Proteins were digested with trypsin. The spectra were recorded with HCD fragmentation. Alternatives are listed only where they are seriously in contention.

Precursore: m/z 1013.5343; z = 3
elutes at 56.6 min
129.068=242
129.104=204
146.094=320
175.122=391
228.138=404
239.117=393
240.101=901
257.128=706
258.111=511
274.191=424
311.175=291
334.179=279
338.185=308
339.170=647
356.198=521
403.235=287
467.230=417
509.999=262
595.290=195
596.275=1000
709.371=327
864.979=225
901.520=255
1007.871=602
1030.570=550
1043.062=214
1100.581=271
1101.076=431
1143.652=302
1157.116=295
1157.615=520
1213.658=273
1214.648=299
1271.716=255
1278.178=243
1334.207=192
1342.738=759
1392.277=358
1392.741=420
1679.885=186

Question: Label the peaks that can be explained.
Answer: 175.122 y1 +R | 274.191 y2 +V | 403.235 y3 +E | 901.520 y7 | 1030.570 y8 +E | 1143.652 y9 +L | 1271.716 y10 +Q | 1043.062 y17++ | 1100.581 y18++ +D | 1157.116 y19++ +L | 1213.658 y20++ +L | 1278.178 y21++ +E | 257.128 b2 +QQ | 356.198 b3 +V | 239.117 b2-H2O | 240.101 b2-NH3 | 338.185 b3-H2O | 339.170 b3-NH3 | 467.230 b4-NH3 | 595.290 b5-H2O | 596.275 b5-NH3 | 1007.871 parent-NH3+++ | 228.138 internal QV | 258.111 internal QE | 1101.076 y18++ M+1 | 1157.615 y19++ M+1

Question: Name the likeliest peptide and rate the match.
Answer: QQVQELLDELDEQKAQLEEQLKEVR (prob. 99%)

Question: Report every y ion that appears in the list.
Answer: y1, y2, y3, y7, y8, y9, y10, y17, y18, y19, y20 and y21.

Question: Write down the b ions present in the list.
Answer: b2 and b3.